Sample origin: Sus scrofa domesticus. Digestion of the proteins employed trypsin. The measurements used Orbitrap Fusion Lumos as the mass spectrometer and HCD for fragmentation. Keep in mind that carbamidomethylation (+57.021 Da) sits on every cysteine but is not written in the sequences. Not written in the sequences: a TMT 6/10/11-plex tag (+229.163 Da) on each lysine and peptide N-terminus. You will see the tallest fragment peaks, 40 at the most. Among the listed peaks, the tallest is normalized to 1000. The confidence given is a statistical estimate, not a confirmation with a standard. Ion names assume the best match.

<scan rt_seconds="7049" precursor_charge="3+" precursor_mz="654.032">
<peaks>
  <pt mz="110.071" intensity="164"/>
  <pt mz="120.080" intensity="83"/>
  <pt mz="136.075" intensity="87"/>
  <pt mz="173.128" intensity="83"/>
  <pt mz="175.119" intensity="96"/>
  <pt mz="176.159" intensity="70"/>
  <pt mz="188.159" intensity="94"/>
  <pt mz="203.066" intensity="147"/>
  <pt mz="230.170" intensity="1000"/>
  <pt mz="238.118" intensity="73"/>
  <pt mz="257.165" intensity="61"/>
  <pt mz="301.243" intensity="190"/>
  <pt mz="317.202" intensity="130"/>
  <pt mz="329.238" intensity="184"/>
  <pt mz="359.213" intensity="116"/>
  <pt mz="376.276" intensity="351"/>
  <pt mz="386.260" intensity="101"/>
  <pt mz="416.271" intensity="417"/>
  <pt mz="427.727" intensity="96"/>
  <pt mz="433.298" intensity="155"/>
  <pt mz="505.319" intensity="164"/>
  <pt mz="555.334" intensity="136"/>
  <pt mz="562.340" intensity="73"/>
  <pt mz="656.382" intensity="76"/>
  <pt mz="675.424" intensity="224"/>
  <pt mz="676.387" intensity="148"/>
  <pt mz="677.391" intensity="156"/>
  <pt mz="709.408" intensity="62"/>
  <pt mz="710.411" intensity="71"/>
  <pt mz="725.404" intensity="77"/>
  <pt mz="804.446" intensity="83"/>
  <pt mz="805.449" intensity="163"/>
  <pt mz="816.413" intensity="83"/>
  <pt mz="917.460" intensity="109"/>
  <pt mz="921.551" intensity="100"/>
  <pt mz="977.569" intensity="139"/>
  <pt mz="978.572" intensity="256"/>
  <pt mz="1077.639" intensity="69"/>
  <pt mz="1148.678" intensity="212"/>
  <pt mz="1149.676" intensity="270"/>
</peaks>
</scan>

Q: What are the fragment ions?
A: 376.28 is y1 +K, 505.32 is y2 +E, 675.42 is y4 +GL, 359.21 is b1 +E, 555.33 is b3 +PV, 656.38 is b4 +T, 816.41 is b5 +C, 917.46 is b6 +T, 230.17 is tag ion

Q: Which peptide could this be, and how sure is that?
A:
1. EPVTCTPASLGLEK [99%]